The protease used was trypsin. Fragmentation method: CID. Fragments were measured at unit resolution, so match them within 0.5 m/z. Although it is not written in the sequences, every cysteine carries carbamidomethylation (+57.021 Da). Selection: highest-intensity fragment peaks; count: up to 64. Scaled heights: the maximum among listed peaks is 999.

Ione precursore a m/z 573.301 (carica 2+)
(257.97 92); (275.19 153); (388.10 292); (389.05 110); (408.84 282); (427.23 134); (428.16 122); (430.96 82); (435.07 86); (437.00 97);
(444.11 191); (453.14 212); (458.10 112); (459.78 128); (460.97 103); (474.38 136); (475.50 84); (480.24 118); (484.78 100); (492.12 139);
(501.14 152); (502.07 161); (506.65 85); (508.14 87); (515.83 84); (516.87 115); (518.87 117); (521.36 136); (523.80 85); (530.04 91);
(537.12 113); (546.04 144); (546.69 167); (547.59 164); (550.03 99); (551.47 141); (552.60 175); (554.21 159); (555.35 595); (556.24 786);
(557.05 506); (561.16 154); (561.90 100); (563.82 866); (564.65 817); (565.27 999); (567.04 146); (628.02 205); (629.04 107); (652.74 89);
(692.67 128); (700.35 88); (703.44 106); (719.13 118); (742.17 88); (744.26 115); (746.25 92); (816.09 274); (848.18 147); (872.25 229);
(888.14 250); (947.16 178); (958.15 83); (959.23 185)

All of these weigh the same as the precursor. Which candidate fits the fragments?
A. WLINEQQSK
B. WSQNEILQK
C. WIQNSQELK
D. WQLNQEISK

WSQNEILQK (B).

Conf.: 85%
Interpreted peaks:
y2-NH3	257.97
y2	275.19
y3	388.10
y8^2	480.24
y4	501.14
p-H2O^2	563.82
p-NH3^2	565.27
b5-NH3	628.02
b5-NH3 isotope	629.04
y6	744.26
y7	872.25
y8	959.23